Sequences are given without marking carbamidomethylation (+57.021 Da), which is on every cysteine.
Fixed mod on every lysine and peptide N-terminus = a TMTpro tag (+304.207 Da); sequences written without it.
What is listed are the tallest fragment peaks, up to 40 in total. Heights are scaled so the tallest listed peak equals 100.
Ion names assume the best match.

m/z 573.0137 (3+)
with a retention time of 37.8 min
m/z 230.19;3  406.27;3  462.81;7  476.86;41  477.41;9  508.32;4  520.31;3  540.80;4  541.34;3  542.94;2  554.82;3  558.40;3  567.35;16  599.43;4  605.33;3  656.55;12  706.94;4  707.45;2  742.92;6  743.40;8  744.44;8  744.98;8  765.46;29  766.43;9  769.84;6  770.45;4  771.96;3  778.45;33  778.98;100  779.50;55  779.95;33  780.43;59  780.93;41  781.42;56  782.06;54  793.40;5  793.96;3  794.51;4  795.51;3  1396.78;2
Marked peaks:
406.27 → b1+
476.86 → b3++
508.32 → y2+
520.31 → b2+
567.35 → p-H2O+++
599.43 → y5++
605.33 → b5++
656.55 → y6++
765.46 → y4+
766.43 → y4+ 13C
First choice: TNKPCGK
ID confidence: 0.90
Mods: only the fixed ones; Chemical formula: C56[13C]21H132N14[15N]6O20S; Error: +1.1 ppm; Backbone bonds with an ion: 4 of 6; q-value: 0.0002; Protein match: BRCA2 and CDKN1A-interacting protein (BCCIP, Q9P287); Precursor neutral mass: 1716.019 Da; Residues whose order the peaks leave open: P4-C5, G6-K7

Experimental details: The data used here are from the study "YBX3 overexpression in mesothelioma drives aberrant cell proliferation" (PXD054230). The sample material stems from Homo sapiens. Sample details: material: cultured cells; mixed conditions: mesothelioma patient-derived cell lines 7T, 8T, 13T and healthy primary control cells. Enzyme: trypsin. Spectra were recorded on Orbitrap Fusion Lumos using CID fragmentation. Low-resolution MS/MS; allow 0.5 m/z on fragment masses.